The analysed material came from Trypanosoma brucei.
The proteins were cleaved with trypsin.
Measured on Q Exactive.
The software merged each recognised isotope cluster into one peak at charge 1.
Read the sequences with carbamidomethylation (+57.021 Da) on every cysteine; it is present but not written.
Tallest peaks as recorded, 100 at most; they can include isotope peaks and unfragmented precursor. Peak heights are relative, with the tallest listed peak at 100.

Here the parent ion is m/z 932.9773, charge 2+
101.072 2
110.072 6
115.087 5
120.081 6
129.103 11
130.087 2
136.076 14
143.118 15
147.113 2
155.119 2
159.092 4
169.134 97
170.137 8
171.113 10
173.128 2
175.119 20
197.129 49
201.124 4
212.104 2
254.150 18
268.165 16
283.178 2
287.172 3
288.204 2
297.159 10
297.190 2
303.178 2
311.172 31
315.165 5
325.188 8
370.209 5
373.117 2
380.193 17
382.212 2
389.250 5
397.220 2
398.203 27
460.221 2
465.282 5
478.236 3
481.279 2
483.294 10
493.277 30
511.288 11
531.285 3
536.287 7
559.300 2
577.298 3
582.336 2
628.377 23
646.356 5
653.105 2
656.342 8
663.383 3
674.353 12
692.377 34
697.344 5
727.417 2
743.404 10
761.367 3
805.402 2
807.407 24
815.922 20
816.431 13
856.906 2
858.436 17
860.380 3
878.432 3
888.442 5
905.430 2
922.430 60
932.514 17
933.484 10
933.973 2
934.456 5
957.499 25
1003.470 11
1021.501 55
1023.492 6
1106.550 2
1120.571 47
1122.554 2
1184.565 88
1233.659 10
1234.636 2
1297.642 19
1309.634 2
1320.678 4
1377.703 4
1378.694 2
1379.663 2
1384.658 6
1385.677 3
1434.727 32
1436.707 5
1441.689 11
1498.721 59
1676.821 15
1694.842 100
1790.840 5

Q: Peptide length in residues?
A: 18 residues long.

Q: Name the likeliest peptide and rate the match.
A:
1. AVPVGGSIYVDDGVM[Oxidation]TLR - 99%

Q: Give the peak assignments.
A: y1 at 175.119 | y2 at 288.204 | y3 at 389.250 | y4 at 536.287 | y6 at 692.377 | y7 at 807.407 | y8 at 922.430 | y9 at 1021.501 | y10 at 1184.565 | y11 at 1297.642 | y13 at 1441.689 | y14 at 1498.721 | y16 at 1694.842 | b2 at 171.113 | b3 at 268.165 | b6 at 481.279 | y6-CH4SO at 628.377 | y7-CH4SO at 743.404 | y8-CH4SO at 858.436 | y9-CH4SO at 957.499 | y10-CH4SO at 1120.571 | y12-CH4SO at 1320.678 | y13-CH4SO at 1377.703 | y14-CH4SO at 1434.727 | y16-H2O at 1676.821 | y17-H2O(2+) at 888.442 | b8-H2O at 663.383 | a2 at 143.118 | internal VP-CO at 169.134 | internal SI-CO at 173.128 | internal VP at 197.129 | internal SI at 201.124 | internal PVG at 254.150 | internal PVGG at 311.172 | internal GGSI at 315.165 | internal PVGGS at 398.203 | internal PVGGSI at 511.288 | imm. Y at 136.076 | internal VP-CO+i at 170.137

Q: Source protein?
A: Pyruvate kinase 2 (PYK2, P30616), residues 135 to 152.

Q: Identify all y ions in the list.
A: y1, y2, y3, y4, y6, y7, y8, y9, y10, y11, y13, y14 and y16.

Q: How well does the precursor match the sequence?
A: The theoretical m/z is 932.9773, which gives an error of 0.0 ppm.

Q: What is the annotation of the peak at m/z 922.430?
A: That peak, m/z 922.430, is y8: the last 8 residues (DDGVMTLR), charge 1+.